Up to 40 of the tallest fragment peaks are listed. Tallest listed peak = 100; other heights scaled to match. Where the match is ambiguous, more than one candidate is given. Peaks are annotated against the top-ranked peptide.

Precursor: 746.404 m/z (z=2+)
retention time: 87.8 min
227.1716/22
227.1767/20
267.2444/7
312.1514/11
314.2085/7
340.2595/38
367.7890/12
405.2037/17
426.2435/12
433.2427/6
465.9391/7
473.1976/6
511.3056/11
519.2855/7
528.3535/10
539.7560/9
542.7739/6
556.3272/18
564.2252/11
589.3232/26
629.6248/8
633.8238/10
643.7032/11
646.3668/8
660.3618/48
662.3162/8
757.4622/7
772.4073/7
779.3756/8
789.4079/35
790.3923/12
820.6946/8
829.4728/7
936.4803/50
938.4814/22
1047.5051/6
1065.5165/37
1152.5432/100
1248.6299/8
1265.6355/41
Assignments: 227.1767 (b2), 314.2085 (int(LLS)), 340.2595 (b3), 405.2037 (y3), 556.3272 (b5), 589.3232 (y5), 660.3618 (y6), 789.4079 (y7), 936.4803 (y8), 1047.5051 (y9-18), 1065.5165 (y9), 1152.5432 (y10), 1248.6299 (y11-17), 1265.6355 (y11)
Candidates, best first:
#1 LLLSEFEAALTER (99%)
Modifications: none; Chemical formula: C67H110N16O22; Theoretical neutral mass: 1490.7981 Da; Explained intensity: 64%; Protein: CCDC127 protein (CCDC127, A4FUC7); Species: Bos taurus; Observed mass: 1490.793 Da; Order taken from the database: A9-L10, T11-R13

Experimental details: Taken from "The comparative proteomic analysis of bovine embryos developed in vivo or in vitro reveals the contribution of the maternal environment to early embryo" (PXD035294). Sample organism: Bos taurus. Recorded for this sample: material: pool of 4 embryos; time: 4-6 cell stage. Protease used: trypsin. The measurements were made on timsTOF.